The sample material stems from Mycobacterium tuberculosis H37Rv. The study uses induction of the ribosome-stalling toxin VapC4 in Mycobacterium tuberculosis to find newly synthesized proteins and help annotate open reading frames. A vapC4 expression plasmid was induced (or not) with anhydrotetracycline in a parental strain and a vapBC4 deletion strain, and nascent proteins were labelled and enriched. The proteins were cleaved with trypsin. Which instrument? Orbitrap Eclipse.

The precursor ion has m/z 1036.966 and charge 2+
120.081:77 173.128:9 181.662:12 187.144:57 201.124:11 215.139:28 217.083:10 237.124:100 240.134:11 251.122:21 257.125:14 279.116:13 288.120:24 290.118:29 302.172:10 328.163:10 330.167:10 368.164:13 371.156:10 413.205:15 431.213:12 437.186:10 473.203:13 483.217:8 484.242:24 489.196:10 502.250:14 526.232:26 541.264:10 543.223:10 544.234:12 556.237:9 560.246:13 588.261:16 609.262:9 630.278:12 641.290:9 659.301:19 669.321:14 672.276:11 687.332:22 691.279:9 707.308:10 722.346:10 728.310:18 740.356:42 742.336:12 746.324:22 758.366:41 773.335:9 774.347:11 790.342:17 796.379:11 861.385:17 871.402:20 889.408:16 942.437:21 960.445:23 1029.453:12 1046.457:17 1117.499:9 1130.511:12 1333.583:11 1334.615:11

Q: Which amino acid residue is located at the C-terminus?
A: Alanine, i.e. A.

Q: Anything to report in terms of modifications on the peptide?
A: Negative.

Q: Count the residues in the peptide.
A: The peptide is 21 residues long.

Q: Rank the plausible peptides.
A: {"TISEAGQAMASTEGNVTGMFA": "very strong"}

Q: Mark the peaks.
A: 237.124 y(2), 120.081 F immonium, 187.144 a(2), 740.356 b(8)-H2O, 758.366 b(8), 290.118 int(MAS), 215.139 b(2), 526.232 y(5), 484.242 b(5)-H2O, 288.120 int(SEA), 960.445 b(10), 687.332 b(7), 942.437 b(10)-H2O, 251.122 int(MF-CO), 871.402 b(9)-H2O, 889.408 b(9), 413.205 b(4)-H2O, 502.250 b(5), 257.125 int(AGQ), 669.321 b(7)-H2O, 368.164 y(3), 279.116 int(MF), 1130.511 b(12)-H2O, 431.213 b(4), 201.124 int(IS), 541.264 b(6)-H2O, 437.186 int(TGMF), 217.083 int(SE), 328.163 int(AGQA), 330.167 int(ISE), 302.172 b(3), 173.128 int(IS-CO)